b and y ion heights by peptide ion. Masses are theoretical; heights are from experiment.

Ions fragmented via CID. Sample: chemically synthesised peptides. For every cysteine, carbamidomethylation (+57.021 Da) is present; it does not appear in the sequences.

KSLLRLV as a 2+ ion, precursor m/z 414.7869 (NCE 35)
m/z = 118.0863, i = 1, ion = y1
m/z = 216.1343, i = 2, ion = b2
m/z = 231.1703, i = 1, ion = y2
m/z = 299.7054, i = 1, ion = b5^2
m/z = 307.2234, i = 1, ion = y5^2
m/z = 329.2183, i = 1, ion = b3
m/z = 350.7394, i = 1, ion = y6^2
m/z = 356.2474, i = 8, ion = b6^2
m/z = 387.2714, i = 4, ion = y3
m/z = 442.3024, i = 1, ion = b4
m/z = 500.3555, i = 12, ion = y4
m/z = 598.4035, i = 1, ion = b5
m/z = 613.4396, i = 28, ion = y5
m/z = 700.4716, i = 100, ion = y6
m/z = 711.4875, i = 3, ion = b6

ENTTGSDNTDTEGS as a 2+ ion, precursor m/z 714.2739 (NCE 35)
m/z = 244.0928, i = 1, ion = b2
m/z = 292.1139, i = 1, ion = y3
m/z = 345.1405, i = 5, ion = b3
m/z = 393.1616, i = 2, ion = y4
m/z = 446.1881, i = 6, ion = b4
m/z = 503.2096, i = 2, ion = b5
m/z = 508.1885, i = 4, ion = y5
m/z = 609.2362, i = 7, ion = y6
m/z = 705.2686, i = 100, ion = b7
m/z = 723.2792, i = 2, ion = y7
m/z = 819.3115, i = 6, ion = b8
m/z = 838.3061, i = 11, ion = y8
m/z = 920.3592, i = 6, ion = b9
m/z = 925.3381, i = 4, ion = y9
m/z = 982.3596, i = 11, ion = y10
m/z = 1035.3861, i = 6, ion = b10
m/z = 1083.4072, i = 8, ion = y11
m/z = 1136.4338, i = 8, ion = b11
m/z = 1265.4764, i = 12, ion = b12
m/z = 1322.4979, i = 1, ion = b13

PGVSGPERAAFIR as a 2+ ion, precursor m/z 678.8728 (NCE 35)
m/z = 254.1499, i = 11, ion = b3
m/z = 288.2030, i = 7, ion = y2
m/z = 341.1819, i = 10, ion = b4
m/z = 367.2270, i = 6, ion = y6^2
m/z = 390.7036, i = 2, ion = b8^2
m/z = 398.2034, i = 18, ion = b5
m/z = 435.2714, i = 12, ion = y3
m/z = 461.7407, i = 12, ion = b10^2
m/z = 480.2747, i = 9, ion = y8^2
m/z = 495.2562, i = 2, ion = b6
m/z = 506.3085, i = 19, ion = y4
m/z = 508.7854, i = 32, ion = y9^2
m/z = 535.2749, i = 21, ion = b11^2
m/z = 552.3015, i = 9, ion = y10^2
m/z = 577.3456, i = 51, ion = y5
m/z = 591.8170, i = 9, ion = b12^2
m/z = 601.8356, i = 16, ion = y11^2
m/z = 624.2988, i = 38, ion = b7
m/z = 630.3464, i = 13, ion = y12^2
m/z = 733.4468, i = 37, ion = y6
m/z = 780.3999, i = 19, ion = b8
m/z = 851.4370, i = 12, ion = b9
m/z = 862.4894, i = 1, ion = y7
m/z = 922.4741, i = 26, ion = b10
m/z = 959.5421, i = 2, ion = y8
m/z = 1016.5636, i = 4, ion = y9
m/z = 1069.5425, i = 48, ion = b11
m/z = 1103.5956, i = 3, ion = y10
m/z = 1182.6266, i = 100, ion = b12
m/z = 1202.6641, i = 1, ion = y11
m/z = 1259.6855, i = 1, ion = y12

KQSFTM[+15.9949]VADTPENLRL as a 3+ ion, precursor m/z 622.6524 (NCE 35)
m/z = 201.1472, i = 4, ion = y3^2
m/z = 246.1343, i = 4, ion = b4^2
m/z = 257.1608, i = 1, ion = b2
m/z = 258.1686, i = 2, ion = y4^2
m/z = 288.2030, i = 16, ion = y2
m/z = 344.1928, i = 9, ion = b3
m/z = 370.1758, i = 6, ion = b6^2
m/z = 371.2163, i = 41, ion = y6^2
m/z = 401.2871, i = 5, ion = y3
m/z = 419.7100, i = 20, ion = b7^2
m/z = 421.7402, i = 12, ion = y7^2
m/z = 455.2286, i = 21, ion = b8^2
m/z = 479.2536, i = 8, ion = y8^2
m/z = 491.2613, i = 26, ion = b4
m/z = 512.7421, i = 13, ion = b9^2
m/z = 514.7722, i = 19, ion = y9^2
m/z = 515.3300, i = 19, ion = y4
m/z = 563.2659, i = 100, ion = b10^2
m/z = 564.3064, i = 26, ion = y10^2
m/z = 592.3090, i = 5, ion = b5
m/z = 611.7922, i = 22, ion = b11^2
m/z = 644.3726, i = 5, ion = y5
m/z = 676.3135, i = 2, ion = b12^2
m/z = 688.3480, i = 10, ion = y12^2
m/z = 733.3350, i = 5, ion = b13^2
m/z = 739.3444, i = 16, ion = b6
m/z = 741.4254, i = 67, ion = y6
m/z = 789.8771, i = 21, ion = b14^2
m/z = 805.3981, i = 13, ion = y14^2
m/z = 838.4128, i = 21, ion = b7
m/z = 842.4730, i = 12, ion = y7
m/z = 867.9276, i = 55, ion = b15^2
m/z = 869.4274, i = 49, ion = y15^2
m/z = 909.4499, i = 13, ion = b8
m/z = 957.5000, i = 46, ion = y8
m/z = 1024.4768, i = 6, ion = b9
m/z = 1028.5371, i = 4, ion = y9
m/z = 1125.5245, i = 13, ion = b10
m/z = 1127.6055, i = 2, ion = y10

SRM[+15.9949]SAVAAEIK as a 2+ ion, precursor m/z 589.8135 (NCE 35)
m/z = 244.1404, i = 4, ion = b2
m/z = 260.1969, i = 37, ion = y2
m/z = 266.1605, i = 1, ion = y5^2
m/z = 275.1261, i = 1, ion = b5^2
m/z = 315.6947, i = 1, ion = y6^2
m/z = 324.6603, i = 1, ion = b6^2
m/z = 351.2133, i = 1, ion = y7^2
m/z = 360.1789, i = 2, ion = b7^2
m/z = 389.2395, i = 4, ion = y3
m/z = 391.1758, i = 1, ion = b3
m/z = 394.7292, i = 1, ion = y8^2
m/z = 395.6974, i = 5, ion = b8^2
m/z = 460.2187, i = 13, ion = b9^2
m/z = 460.2766, i = 13, ion = y4
m/z = 468.2469, i = 1, ion = y9^2
m/z = 478.2079, i = 1, ion = b4
m/z = 516.7607, i = 3, ion = b10^2
m/z = 531.3137, i = 9, ion = y5
m/z = 546.2975, i = 1, ion = y10^2
m/z = 549.2449, i = 7, ion = b5
m/z = 630.3821, i = 3, ion = y6
m/z = 648.3134, i = 10, ion = b6
m/z = 701.4192, i = 3, ion = y7
m/z = 719.3505, i = 10, ion = b7
m/z = 788.4512, i = 3, ion = y8
m/z = 790.3876, i = 11, ion = b8
m/z = 919.4302, i = 100, ion = b9
m/z = 935.4866, i = 6, ion = y9
m/z = 1032.5143, i = 34, ion = b10

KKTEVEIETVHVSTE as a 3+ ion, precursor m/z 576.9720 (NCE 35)
m/z = 244.1474, i = 1, ion = b4^2
m/z = 249.1081, i = 14, ion = y2
m/z = 257.1972, i = 1, ion = b2
m/z = 293.6816, i = 2, ion = b5^2
m/z = 336.1401, i = 4, ion = y3
m/z = 336.1716, i = 4, ion = y6^2
m/z = 358.2029, i = 6, ion = b6^2
m/z = 358.2449, i = 6, ion = b3
m/z = 386.6954, i = 4, ion = y7^2
m/z = 414.7449, i = 20, ion = b7^2
m/z = 435.2086, i = 4, ion = y4
m/z = 451.2167, i = 4, ion = y8^2
m/z = 479.2662, i = 32, ion = b8^2
m/z = 487.2875, i = 3, ion = b4
m/z = 507.7588, i = 18, ion = y9^2
m/z = 529.7900, i = 12, ion = b9^2
m/z = 572.2675, i = 1, ion = y5
m/z = 572.2800, i = 1, ion = y10^2
m/z = 586.3559, i = 5, ion = b5
m/z = 621.8143, i = 1, ion = y11^2
m/z = 647.8537, i = 24, ion = b11^2
m/z = 671.3359, i = 10, ion = y6
m/z = 686.3356, i = 1, ion = y12^2
m/z = 697.3879, i = 37, ion = b12^2
m/z = 715.3985, i = 19, ion = b6
m/z = 740.9039, i = 66, ion = b13^2
m/z = 772.3835, i = 35, ion = y7
m/z = 791.4278, i = 100, ion = b14^2
m/z = 800.9069, i = 18, ion = y14^2
m/z = 828.4825, i = 7, ion = b7
m/z = 901.4261, i = 21, ion = y8
m/z = 957.5251, i = 3, ion = b8
m/z = 1014.5102, i = 5, ion = y9
m/z = 1143.5529, i = 1, ion = y10
m/z = 1157.6412, i = 1, ion = b10
m/z = 1294.7002, i = 1, ion = b11
m/z = 1371.6638, i = 1, ion = y12

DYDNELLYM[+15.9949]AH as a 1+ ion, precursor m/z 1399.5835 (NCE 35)
m/z = 537.2126, i = 58, ion = y4
m/z = 637.2100, i = 10, ion = b5
m/z = 650.2966, i = 37, ion = y5
m/z = 750.2941, i = 20, ion = b6
m/z = 763.3807, i = 34, ion = y6
m/z = 863.3781, i = 27, ion = b7
m/z = 892.4233, i = 16, ion = y7
m/z = 1006.4662, i = 92, ion = y8
m/z = 1026.4415, i = 57, ion = b8
m/z = 1121.4932, i = 22, ion = y9
m/z = 1173.4769, i = 43, ion = b9
m/z = 1244.5140, i = 71, ion = b10
m/z = 1284.5565, i = 100, ion = y10

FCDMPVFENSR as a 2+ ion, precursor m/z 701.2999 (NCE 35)
m/z = 262.1510, i = 1, ion = y2
m/z = 308.1064, i = 9, ion = b2
m/z = 376.1903, i = 5, ion = y6^2
m/z = 376.1939, i = 5, ion = y3
m/z = 423.1333, i = 38, ion = b3
m/z = 490.2369, i = 1, ion = y8^2
m/z = 505.2365, i = 9, ion = y4
m/z = 547.7504, i = 1, ion = y9^2
m/z = 554.1738, i = 20, ion = b4
m/z = 627.7657, i = 4, ion = y10^2
m/z = 651.2265, i = 2, ion = b5
m/z = 652.3049, i = 19, ion = y5
m/z = 750.2949, i = 6, ion = b6
m/z = 751.3734, i = 6, ion = y6
m/z = 848.4261, i = 100, ion = y7
m/z = 897.3633, i = 4, ion = b7
m/z = 979.4666, i = 13, ion = y8
m/z = 1026.4060, i = 3, ion = b8
m/z = 1094.4935, i = 34, ion = y9
m/z = 1140.4489, i = 1, ion = b9
m/z = 1227.4810, i = 1, ion = b10
m/z = 1254.5242, i = 1, ion = y10

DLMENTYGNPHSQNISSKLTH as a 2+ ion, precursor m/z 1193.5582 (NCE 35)
m/z = 360.1588, i = 1, ion = b3
m/z = 370.2085, i = 3, ion = y3
m/z = 489.2014, i = 3, ion = b4
m/z = 498.3035, i = 4, ion = y4
m/z = 585.3355, i = 7, ion = y5
m/z = 603.2443, i = 3, ion = b5
m/z = 626.3256, i = 2, ion = y11^2
m/z = 636.7693, i = 2, ion = b11^2
m/z = 672.3675, i = 20, ion = y6
m/z = 674.8521, i = 3, ion = y12^2
m/z = 680.2853, i = 1, ion = b12^2
m/z = 704.2920, i = 7, ion = b6
m/z = 744.3146, i = 4, ion = b13^2
m/z = 760.3842, i = 5, ion = y14^2
m/z = 785.4516, i = 6, ion = y7
m/z = 801.3361, i = 1, ion = b14^2
m/z = 841.9159, i = 5, ion = y15^2
m/z = 857.8781, i = 2, ion = b15^2
m/z = 867.3553, i = 5, ion = b7
m/z = 892.4398, i = 11, ion = y16^2
m/z = 899.4945, i = 14, ion = y8
m/z = 901.3941, i = 2, ion = b16^2
m/z = 924.3768, i = 4, ion = b8
m/z = 944.9102, i = 1, ion = b17^2
m/z = 949.4612, i = 26, ion = y17^2
m/z = 1013.9825, i = 14, ion = y18^2
m/z = 1027.5531, i = 6, ion = y9
m/z = 1038.4197, i = 11, ion = b9
m/z = 1079.5027, i = 20, ion = y19^2
m/z = 1114.5851, i = 36, ion = y10
m/z = 1116.0236, i = 39, ion = b20^2
m/z = 1136.0448, i = 62, ion = y20^2
m/z = 1251.6440, i = 11, ion = y11
m/z = 1272.5314, i = 23, ion = b11
m/z = 1348.6968, i = 100, ion = y12
m/z = 1359.5634, i = 10, ion = b12
m/z = 1462.7397, i = 10, ion = y13
m/z = 1487.6219, i = 11, ion = b13
m/z = 1519.7612, i = 33, ion = y14
m/z = 1601.6649, i = 9, ion = b14
m/z = 1682.8245, i = 10, ion = y15
m/z = 1714.7489, i = 24, ion = b15
m/z = 1783.8722, i = 7, ion = y16
m/z = 1801.7810, i = 5, ion = b16
m/z = 1888.8130, i = 3, ion = b17
m/z = 1897.9152, i = 1, ion = y17

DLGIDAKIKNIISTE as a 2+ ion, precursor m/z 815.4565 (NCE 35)
m/z = 229.1183, i = 3, ion = b2
m/z = 249.1081, i = 8, ion = y2
m/z = 286.1397, i = 51, ion = b3
m/z = 336.1401, i = 13, ion = y3
m/z = 357.1951, i = 4, ion = b7^2
m/z = 399.2238, i = 21, ion = b4
m/z = 402.7267, i = 1, ion = y7^2
m/z = 449.2242, i = 12, ion = y4
m/z = 459.2687, i = 1, ion = y8^2
m/z = 477.7846, i = 3, ion = b9^2
m/z = 514.2507, i = 21, ion = b5
m/z = 523.3162, i = 2, ion = y9^2
m/z = 534.8060, i = 5, ion = b10^2
m/z = 558.8348, i = 8, ion = y10^2
m/z = 562.3083, i = 7, ion = y5
m/z = 585.2878, i = 32, ion = b6
m/z = 591.3481, i = 18, ion = b11^2
m/z = 616.3483, i = 15, ion = y11^2
m/z = 647.8901, i = 39, ion = b12^2
m/z = 672.8903, i = 9, ion = y12^2
m/z = 676.3512, i = 20, ion = y6
m/z = 691.4061, i = 20, ion = b13^2
m/z = 701.4010, i = 45, ion = y13^2
m/z = 713.3828, i = 18, ion = b7
m/z = 741.9299, i = 33, ion = b14^2
m/z = 757.9431, i = 100, ion = y14^2
m/z = 804.4462, i = 38, ion = y7
m/z = 826.4669, i = 54, ion = b8
m/z = 917.5302, i = 48, ion = y8
m/z = 954.5618, i = 40, ion = b9
m/z = 1045.6252, i = 33, ion = y9
m/z = 1068.6047, i = 14, ion = b10
m/z = 1116.6624, i = 51, ion = y10
m/z = 1181.6888, i = 71, ion = b11
m/z = 1231.6892, i = 51, ion = y11
m/z = 1294.7729, i = 96, ion = b12
m/z = 1344.7733, i = 1, ion = y12
m/z = 1381.8049, i = 12, ion = b13
m/z = 1401.7948, i = 4, ion = y13
m/z = 1482.8527, i = 1, ion = b14

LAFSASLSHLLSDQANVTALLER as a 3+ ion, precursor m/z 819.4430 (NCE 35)
m/z = 265.6685, i = 1, ion = y4^2
m/z = 301.1870, i = 1, ion = y5^2
m/z = 304.1616, i = 5, ion = y2
m/z = 332.1969, i = 4, ion = b3
m/z = 401.2451, i = 3, ion = y7^2
m/z = 417.2456, i = 11, ion = y3
m/z = 419.2289, i = 2, ion = b4
m/z = 458.2665, i = 4, ion = y8^2
m/z = 490.2660, i = 4, ion = b5
m/z = 514.2822, i = 2, ion = b10^2
m/z = 530.3297, i = 15, ion = y4
m/z = 557.8144, i = 1, ion = y10^2
m/z = 570.8242, i = 6, ion = b11^2
m/z = 577.2980, i = 2, ion = b6
m/z = 601.3668, i = 19, ion = y5
m/z = 614.3402, i = 2, ion = b12^2
m/z = 615.3279, i = 11, ion = y11^2
m/z = 658.8439, i = 14, ion = y12^2
m/z = 671.8537, i = 6, ion = b13^2
m/z = 690.3821, i = 7, ion = b7
m/z = 702.4145, i = 66, ion = y6
m/z = 715.3859, i = 5, ion = y13^2
m/z = 735.8830, i = 13, ion = b14^2
m/z = 771.4016, i = 32, ion = b15^2
m/z = 771.9279, i = 32, ion = y14^2
m/z = 777.4141, i = 14, ion = b8
m/z = 801.4828, i = 100, ion = y7
m/z = 828.4230, i = 6, ion = b16^2
m/z = 840.4574, i = 4, ion = y15^2
m/z = 877.9572, i = 61, ion = b17^2
m/z = 883.9734, i = 11, ion = y16^2
m/z = 914.4730, i = 6, ion = b9
m/z = 915.5258, i = 29, ion = y8
m/z = 928.4811, i = 20, ion = b18^2
m/z = 940.5154, i = 11, ion = y17^2
m/z = 963.9996, i = 11, ion = b19^2
m/z = 984.0314, i = 16, ion = y18^2
m/z = 986.5629, i = 18, ion = y9
m/z = 1019.5500, i = 11, ion = y19^2
m/z = 1020.5416, i = 14, ion = b20^2
m/z = 1027.5571, i = 6, ion = b10
m/z = 1063.0660, i = 12, ion = y20^2
m/z = 1077.0837, i = 18, ion = b21^2
m/z = 1114.6215, i = 12, ion = y10
m/z = 1136.6002, i = 22, ion = y21^2
m/z = 1140.6411, i = 17, ion = b11
m/z = 1141.6050, i = 11, ion = b22^2
m/z = 1172.1188, i = 5, ion = y22^2
m/z = 1227.6732, i = 4, ion = b12
m/z = 1229.6484, i = 4, ion = y11
m/z = 1316.6804, i = 7, ion = y12
m/z = 1342.7002, i = 4, ion = b13
m/z = 1429.7645, i = 1, ion = y13
m/z = 1470.7587, i = 1, ion = b14
m/z = 1541.7958, i = 1, ion = b15
m/z = 1542.8486, i = 1, ion = y14
m/z = 1754.9072, i = 1, ion = b17

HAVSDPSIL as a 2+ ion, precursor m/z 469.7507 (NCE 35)
m/z = 132.1019, i = 1, ion = y1
m/z = 198.1055, i = 1, ion = b4^2
m/z = 209.1033, i = 1, ion = b2
m/z = 245.1860, i = 3, ion = y2
m/z = 304.1454, i = 1, ion = b6^2
m/z = 308.1717, i = 1, ion = b3
m/z = 332.2180, i = 1, ion = y3
m/z = 347.6614, i = 1, ion = b7^2
m/z = 395.2037, i = 100, ion = b4
m/z = 404.2034, i = 46, ion = b8^2
m/z = 429.2708, i = 2, ion = y4
m/z = 510.2307, i = 3, ion = b5
m/z = 544.2977, i = 1, ion = y5
m/z = 607.2834, i = 1, ion = b6
m/z = 631.3297, i = 1, ion = y6
m/z = 694.3155, i = 9, ion = b7
m/z = 730.3981, i = 1, ion = y7
m/z = 807.3995, i = 15, ion = b8